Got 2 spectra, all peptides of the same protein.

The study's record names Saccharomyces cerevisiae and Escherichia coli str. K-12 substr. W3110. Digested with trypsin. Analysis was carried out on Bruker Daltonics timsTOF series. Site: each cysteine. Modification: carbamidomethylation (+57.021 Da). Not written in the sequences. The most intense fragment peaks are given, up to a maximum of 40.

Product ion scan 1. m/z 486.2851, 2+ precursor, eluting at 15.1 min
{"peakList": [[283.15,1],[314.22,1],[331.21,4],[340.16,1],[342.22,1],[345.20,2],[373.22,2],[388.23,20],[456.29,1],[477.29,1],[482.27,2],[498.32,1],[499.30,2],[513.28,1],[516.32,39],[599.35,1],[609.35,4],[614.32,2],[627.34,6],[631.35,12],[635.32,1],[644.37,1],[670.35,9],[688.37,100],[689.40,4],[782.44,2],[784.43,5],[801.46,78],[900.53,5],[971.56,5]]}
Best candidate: AVIGDKGGVR [very strong, 99%]
Marked peaks: y(3)+ at 331.21, y(4)+ at 388.23, y(5)-NH3+ at 499.30, y(5)+ at 516.32, y(6)-NH3+ at 614.32, y(6)+ at 631.35, y(7)+ at 688.37, y(8)-NH3+ at 784.43, y(8)+ at 801.46, y(9)+ at 900.53, precursor+ at 971.56

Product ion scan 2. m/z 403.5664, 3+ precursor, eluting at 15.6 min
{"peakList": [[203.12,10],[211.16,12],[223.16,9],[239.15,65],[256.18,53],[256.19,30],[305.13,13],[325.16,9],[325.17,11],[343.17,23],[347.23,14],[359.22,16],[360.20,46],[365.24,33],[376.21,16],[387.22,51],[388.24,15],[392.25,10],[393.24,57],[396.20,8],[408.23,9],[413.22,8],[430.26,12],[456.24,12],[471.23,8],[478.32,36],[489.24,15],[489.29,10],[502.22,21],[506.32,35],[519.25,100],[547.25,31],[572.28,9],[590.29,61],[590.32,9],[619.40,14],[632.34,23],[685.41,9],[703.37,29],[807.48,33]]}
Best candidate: VRHILTENAR [very strong, 99%]
Marked peaks: b(2)-NH3+ at 239.15, b(2)+ at 256.18, y(3)-NH3+ at 343.17, y(3)+ at 360.20, a(3)+ at 365.24, b(3)-NH3+ at 376.21, b(3)+ at 393.24, y(4)-H2O+ at 471.23, a(4)+ at 478.32, y(4)+ at 489.24, b(4)-NH3+ at 489.29, b(4)+ at 506.32, y(5)-H2O+ at 572.28, y(5)+ at 590.29, b(5)+ at 619.40, y(6)+ at 703.37

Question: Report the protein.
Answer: Galactokinase (galK, P0A6T4, Escherichia coli).

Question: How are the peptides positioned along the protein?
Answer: VRHILTENAR (265-274), AVIGDKGGVR (321-330).

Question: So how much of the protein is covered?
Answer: The covered part amounts to 20 of 382 residues (5%).